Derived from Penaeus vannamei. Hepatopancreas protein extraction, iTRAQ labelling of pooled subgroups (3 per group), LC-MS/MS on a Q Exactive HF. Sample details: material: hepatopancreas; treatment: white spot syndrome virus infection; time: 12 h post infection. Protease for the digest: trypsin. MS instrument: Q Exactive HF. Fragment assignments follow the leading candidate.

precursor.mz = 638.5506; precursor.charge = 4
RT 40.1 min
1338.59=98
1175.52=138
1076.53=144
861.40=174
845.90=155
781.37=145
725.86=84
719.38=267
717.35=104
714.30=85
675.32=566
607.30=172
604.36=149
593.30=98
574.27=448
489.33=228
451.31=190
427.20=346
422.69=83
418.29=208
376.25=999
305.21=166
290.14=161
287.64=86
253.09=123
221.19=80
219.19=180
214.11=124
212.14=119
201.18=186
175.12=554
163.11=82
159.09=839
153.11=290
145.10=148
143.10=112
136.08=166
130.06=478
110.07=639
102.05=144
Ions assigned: 175.12 [y1 +R], 290.14 [y2 +D], 427.20 [y3 +H], 214.11 [y3²⁺], 574.27 [y4 +F], 287.64 [y4²⁺], 675.32 [y5 +T], 861.40 [y6 +W], 1175.52 [y9 +GQE], 1338.59 [y10 +Y], 376.25 [b1 +[+304.2054]-A], 489.33 [b2 +I], 604.36 [b3 +N[+0.9840]], 719.38 [b4 +D], 1076.53 [b7 +LED], 607.30 [b8²⁺ +H], 717.35 [b10²⁺ +YG], 781.37 [b11²⁺ +Q], 845.90 [b12²⁺ +E], 422.69 [y6-NH3²⁺], 253.09 [internal DH], 102.05 [immonium E], 110.07 [immonium H], 136.08 [immonium Y], 159.09 [immonium W]
Match: [+304.2054]-AIN[+0.9840]DLEDHYGQEWTFHDR, probability 0.99
Molecular formula: C106[13C]7H159N30[15N]O37; Precursor error: +0.6 ppm; Intensity explained: 74%; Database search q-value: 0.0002; Observed mass: 2550.173 Da; Order not shown by the fragments: L5-D7